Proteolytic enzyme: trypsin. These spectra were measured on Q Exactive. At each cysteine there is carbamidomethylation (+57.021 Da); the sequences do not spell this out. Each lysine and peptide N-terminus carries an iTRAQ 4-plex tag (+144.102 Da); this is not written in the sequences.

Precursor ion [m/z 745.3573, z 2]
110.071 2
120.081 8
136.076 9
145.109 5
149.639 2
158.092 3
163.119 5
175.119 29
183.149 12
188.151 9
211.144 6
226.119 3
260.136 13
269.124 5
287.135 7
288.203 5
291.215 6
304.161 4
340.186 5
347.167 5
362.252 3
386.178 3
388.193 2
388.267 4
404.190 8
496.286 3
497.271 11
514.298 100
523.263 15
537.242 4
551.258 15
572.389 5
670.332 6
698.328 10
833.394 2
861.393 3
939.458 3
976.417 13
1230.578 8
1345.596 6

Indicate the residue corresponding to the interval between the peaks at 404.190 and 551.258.
Delta = 147.068; match: phenylalanine (F) (residue mass 147.068).

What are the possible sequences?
{"N[Deamidated]SGFFYDPIER": 0.99}

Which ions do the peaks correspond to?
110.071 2 n/a
120.081 8 imm(F)
136.076 9 imm(Y)
145.109 5 cleaved tag
149.639 2 n/a
158.092 3 y1-NH3
163.119 5 n/a
175.119 29 y1
183.149 12 int PI-CO
188.151 9 n/a
211.144 6 int PI
226.119 3 n/a
260.136 13 b1
269.124 5 n/a
287.135 7 y2-NH3
288.203 5 n/a
291.215 6 n/a
304.161 4 y2
340.186 5 int PIE
347.167 5 b2
362.252 3 n/a
386.178 3 b3-H2O
388.193 2 n/a
388.267 4 n/a
404.190 8 b3
496.286 3 y4-H2O
497.271 11 y4-NH3
514.298 100 y4
523.263 15 a4
537.242 4 n/a
551.258 15 b4
572.389 5 n/a
670.332 6 a5
698.328 10 b5
833.394 2 a6
861.393 3 b6
939.458 3 y7
976.417 13 b7
1230.578 8 y10
1345.596 6 n/a

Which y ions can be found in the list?
y1, y2, y4, y7 and y10.